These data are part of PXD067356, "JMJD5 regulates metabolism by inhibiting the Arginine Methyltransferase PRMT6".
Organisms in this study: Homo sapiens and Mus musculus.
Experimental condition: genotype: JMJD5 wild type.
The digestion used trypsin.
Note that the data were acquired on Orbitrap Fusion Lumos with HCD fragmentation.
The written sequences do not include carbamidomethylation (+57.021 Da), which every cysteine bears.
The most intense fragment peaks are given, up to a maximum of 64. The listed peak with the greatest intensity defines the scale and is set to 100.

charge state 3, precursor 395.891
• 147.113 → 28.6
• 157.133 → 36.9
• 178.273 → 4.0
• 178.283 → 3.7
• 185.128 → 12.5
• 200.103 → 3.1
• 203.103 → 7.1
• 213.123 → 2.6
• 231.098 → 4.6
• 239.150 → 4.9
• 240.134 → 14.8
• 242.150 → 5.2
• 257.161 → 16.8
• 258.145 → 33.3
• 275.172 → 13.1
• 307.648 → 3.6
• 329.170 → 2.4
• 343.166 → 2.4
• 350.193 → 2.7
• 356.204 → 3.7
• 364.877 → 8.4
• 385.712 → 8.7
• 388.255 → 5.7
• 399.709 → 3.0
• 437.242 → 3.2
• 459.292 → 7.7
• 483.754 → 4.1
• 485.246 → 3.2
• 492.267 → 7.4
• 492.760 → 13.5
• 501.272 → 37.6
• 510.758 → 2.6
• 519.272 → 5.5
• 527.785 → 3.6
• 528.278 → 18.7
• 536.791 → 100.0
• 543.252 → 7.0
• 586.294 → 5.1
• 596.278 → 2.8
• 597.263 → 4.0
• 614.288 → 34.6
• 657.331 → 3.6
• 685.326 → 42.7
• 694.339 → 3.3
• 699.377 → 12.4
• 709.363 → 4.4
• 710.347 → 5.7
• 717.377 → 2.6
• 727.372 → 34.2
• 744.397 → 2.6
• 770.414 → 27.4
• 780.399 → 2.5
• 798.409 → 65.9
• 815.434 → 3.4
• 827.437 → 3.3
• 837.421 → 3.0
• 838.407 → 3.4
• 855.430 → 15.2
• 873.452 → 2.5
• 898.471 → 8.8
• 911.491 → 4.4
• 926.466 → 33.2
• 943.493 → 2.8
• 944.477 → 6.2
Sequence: LAQREEALQK, secure, 99%
Calculated mass: 1184.6513 Da
Precursor neutral mass: 1184.651 Da
Stretches of unproven order: none
Fragment matches: 147.113 y1; 157.133 a2; 185.128 b2; 200.103 internal-AQ; 242.150 internal-LQ; 257.161 y2-H2O; 258.145 y2-NH3; 275.172 y2; 356.204 internal-AQR; 388.255 y3; 399.709 b7++; 437.242 y7++; 459.292 y4; 485.246 internal-AQRE; 492.267 y8-H2O++; 492.760 y8-NH3++; 501.272 y8++; 527.785 y9-H2O++; 528.278 y9-NH3++; 536.791 y9++; 543.252 internal-QREE; 699.377 a6; 709.363 b6-H2O; 710.347 b6-NH3; 717.377 y6; 727.372 b6; 770.414 a7; 780.399 b7-H2O; 798.409 b7; 911.491 b8